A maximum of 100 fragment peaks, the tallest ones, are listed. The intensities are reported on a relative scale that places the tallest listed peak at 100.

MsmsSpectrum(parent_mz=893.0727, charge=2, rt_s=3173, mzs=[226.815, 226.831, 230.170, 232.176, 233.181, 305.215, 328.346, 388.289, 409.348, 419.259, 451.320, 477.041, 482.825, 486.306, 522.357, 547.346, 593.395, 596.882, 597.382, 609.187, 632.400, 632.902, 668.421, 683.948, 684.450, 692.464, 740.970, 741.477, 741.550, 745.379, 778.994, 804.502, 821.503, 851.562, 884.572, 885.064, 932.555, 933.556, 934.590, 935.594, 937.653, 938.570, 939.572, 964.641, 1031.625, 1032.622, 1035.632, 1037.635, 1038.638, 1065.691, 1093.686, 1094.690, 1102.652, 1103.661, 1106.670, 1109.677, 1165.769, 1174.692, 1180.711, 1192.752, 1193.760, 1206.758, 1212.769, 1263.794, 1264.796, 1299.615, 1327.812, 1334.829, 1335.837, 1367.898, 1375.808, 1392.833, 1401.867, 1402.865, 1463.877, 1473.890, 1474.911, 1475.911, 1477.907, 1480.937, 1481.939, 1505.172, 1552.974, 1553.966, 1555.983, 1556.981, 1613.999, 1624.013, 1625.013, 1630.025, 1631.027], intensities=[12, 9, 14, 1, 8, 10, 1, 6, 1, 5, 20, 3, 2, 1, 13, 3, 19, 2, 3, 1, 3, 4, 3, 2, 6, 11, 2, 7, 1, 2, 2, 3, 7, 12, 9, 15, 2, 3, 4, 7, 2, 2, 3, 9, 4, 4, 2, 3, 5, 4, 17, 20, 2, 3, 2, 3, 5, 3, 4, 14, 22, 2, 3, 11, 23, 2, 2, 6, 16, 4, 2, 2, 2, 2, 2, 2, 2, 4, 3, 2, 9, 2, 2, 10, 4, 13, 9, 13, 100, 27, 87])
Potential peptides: {"(tmtpro)-NK(tmtpro)LEVAAK(tmtpro)": 0.99}
PTMs: a TMTpro tag on the N-terminus, a TMTpro tag on K2 and a TMTpro tag on K8
Theoretical neutral mass: 1784.1342 Da
Mass error: -1.9 ppm
Explained intensity: 27%
Bonds covered: 7 of 7
Protein match: Large ribosomal subunit protein uL2 (rplB, Q6MJ17)
Residues: 70-77
Taxon: Bdellovibrio bacteriovorus
Annotated peaks: cleaved tag (305.215) | b1 (419.259) | y1 (451.320) | y2 (522.357) | b4++ (547.346) | y3 (593.395) | b5++ (596.882) | b5++ isotope (597.382) | b6++ (632.400) | b6++ isotope (632.902) | y7++ (683.948) | y4 (692.464) | y5 (821.503) | b2 (851.562) | y6 (934.590) | b3 (964.641) | a4 (1065.691) | b4 (1093.686) | b4 isotope (1094.690) | b5 (1192.752) | b6 (1263.794) | b7 (1334.829)

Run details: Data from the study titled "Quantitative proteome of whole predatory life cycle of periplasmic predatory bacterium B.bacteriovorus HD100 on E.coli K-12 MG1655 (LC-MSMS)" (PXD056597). Sample species: Bdellovibrio bacteriovorus HD100. Conditions of this sample: strain: HD100 and K-12 MG1655; material: cell pellet; genotype: wild type; medium: Ca/HEPES buffer. The sample was digested using trypsin. The peptides were measured on Orbitrap Fusion Lumos.